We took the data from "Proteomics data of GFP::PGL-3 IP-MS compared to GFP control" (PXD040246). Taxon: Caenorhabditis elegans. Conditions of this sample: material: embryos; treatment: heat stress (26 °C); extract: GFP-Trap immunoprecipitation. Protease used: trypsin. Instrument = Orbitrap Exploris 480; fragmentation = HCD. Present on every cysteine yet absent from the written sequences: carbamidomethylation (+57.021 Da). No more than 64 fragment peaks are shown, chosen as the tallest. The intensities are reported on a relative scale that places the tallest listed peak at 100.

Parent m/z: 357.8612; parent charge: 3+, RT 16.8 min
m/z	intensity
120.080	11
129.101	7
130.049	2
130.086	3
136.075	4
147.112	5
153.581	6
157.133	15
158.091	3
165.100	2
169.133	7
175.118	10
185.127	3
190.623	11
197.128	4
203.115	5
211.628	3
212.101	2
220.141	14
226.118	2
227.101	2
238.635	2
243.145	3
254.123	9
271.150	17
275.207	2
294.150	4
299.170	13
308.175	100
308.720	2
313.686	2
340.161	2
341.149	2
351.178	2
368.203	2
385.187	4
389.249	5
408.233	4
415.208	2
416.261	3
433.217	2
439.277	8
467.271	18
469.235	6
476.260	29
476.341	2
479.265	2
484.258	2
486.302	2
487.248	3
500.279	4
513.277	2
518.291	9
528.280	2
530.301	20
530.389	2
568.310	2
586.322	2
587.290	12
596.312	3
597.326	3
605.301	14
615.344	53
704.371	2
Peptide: NRPVEFT(-h2o)AR (0.85)
Formula: C47H74N16O13
Theoretical neutral mass: 1070.5621 Da
Precursor mass error: -0.3 ppm
Matched intensity: 30%
Cleavages seen: 7 of 8
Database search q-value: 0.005
Peak labels:
ion	m/z
y1	175.118
y3++	165.100
y4	476.260
y4++	238.635
y5	605.301
y6	704.371
y8++	479.265
b2	271.150
b3	368.203
b4	467.271
b5	596.312
y1-NH3	158.091
y5-H2O	587.290
y5-H2O++	294.150
b2-NH3	254.123
b3-NH3	351.178
a4	439.277
F immonium	120.080